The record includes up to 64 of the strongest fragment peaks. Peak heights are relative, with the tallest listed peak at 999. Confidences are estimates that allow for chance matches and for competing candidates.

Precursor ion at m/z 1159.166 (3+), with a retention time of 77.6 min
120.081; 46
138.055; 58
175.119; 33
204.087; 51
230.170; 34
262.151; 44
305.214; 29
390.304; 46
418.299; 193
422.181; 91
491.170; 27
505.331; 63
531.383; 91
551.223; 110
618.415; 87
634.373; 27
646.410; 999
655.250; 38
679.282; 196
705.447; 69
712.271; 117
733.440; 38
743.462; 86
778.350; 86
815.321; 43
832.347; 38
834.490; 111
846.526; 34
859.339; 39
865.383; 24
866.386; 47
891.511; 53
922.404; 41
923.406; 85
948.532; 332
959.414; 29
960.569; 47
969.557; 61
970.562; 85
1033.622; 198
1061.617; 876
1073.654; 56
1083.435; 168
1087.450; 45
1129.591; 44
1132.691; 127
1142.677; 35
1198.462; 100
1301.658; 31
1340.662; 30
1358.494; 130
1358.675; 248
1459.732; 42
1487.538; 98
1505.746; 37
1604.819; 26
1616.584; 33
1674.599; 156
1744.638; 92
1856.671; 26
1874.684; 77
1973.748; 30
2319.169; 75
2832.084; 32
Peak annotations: 175.119 = y1+ +R, 262.151 = y2+ +S, 422.181 = y3+ +C(cam), 551.223 = y4+ +E, 679.282 = y5+ +Q, 778.350 = y6+ +V, 865.383 = y7+ +S, 922.404 = y8+ +G, 418.299 = b1+ +(tmtpro)-L, 531.383 = b2+ +L, 646.410 = b3+ +D, 743.462 = b4+ +P, 969.557 = b6+ +PE, 1129.591 = b7+ +C(cam), 1358.494 = y24-NH3++, 390.304 = a1+, 618.415 = a3+, 655.250 = int(PPEC(cam)GN), 120.081 = immonium F, 305.214 = tag ion
Best match: (tmtpro)-LLDPPEC(cam)GNGFVEAGEEC(cam)DC(cam)GSVQEC(cam)SR
Match probability: 99%
Alternative assignments: none found
Formula: C134[13C]7H220N38[15N]2O54S4 | Calculated monoisotopic mass: 3474.4757 Da | Share of listed intensity explained: 38% | Bond coverage: 14 of 27 | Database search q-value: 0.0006 | Taxon: Rattus norvegicus | Neutral mass: 3474.476 Da | Order not fixed by the main ion series: P5-E6, G8-C20

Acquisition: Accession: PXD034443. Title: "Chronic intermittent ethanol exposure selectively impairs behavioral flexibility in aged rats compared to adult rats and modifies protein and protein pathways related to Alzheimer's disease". Species sampled: Rattus norvegicus. Sample details: material: hippocampus; time: young adult (8 weeks old at start); tmt mix: ethanol gavage and water gavage rats; fraction: 12. Proteins were cut into peptides with trypsin. Acquisition instrument: Q Exactive HF.